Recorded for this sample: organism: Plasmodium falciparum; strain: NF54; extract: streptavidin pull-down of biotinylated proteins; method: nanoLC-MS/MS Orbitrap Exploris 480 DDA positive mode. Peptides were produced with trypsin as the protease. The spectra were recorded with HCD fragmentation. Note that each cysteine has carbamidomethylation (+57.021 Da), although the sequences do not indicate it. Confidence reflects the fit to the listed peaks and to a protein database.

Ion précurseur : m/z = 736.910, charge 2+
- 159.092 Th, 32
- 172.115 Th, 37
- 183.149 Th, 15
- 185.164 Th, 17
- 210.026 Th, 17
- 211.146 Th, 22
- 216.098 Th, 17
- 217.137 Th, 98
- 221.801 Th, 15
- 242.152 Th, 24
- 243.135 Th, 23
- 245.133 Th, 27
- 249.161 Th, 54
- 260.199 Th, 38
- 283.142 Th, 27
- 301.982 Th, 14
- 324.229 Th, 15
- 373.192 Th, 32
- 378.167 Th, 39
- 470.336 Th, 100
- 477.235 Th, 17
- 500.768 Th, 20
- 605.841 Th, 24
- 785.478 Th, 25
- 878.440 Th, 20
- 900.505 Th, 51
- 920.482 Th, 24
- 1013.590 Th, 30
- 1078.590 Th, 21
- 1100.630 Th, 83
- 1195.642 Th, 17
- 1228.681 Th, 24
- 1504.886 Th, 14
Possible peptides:
1. MLQSLDDSLPLIK: 99%
Mods: none
Molecular formula: C65H113N15O21S
Monoisotopic mass: 1471.7956 Da
Matched intensity: 60%
Residues the ladder does not order: M1-L2, D7-L9, P10-L11, I12-K13
Ions assigned: 183.149 (internal LP-CO); 211.146 (internal LP); 216.098 (internal QS); 217.137 (a2); 242.152 (internal LQ); 245.133 (b2); 260.199 (y2); 324.229 (internal LPL); 373.192 (b3); 470.336 (y4); 605.841 (y11-H2O++); 785.478 (y7); 900.505 (y8); 1013.590 (y9); 1100.630 (y10); 1228.681 (y11)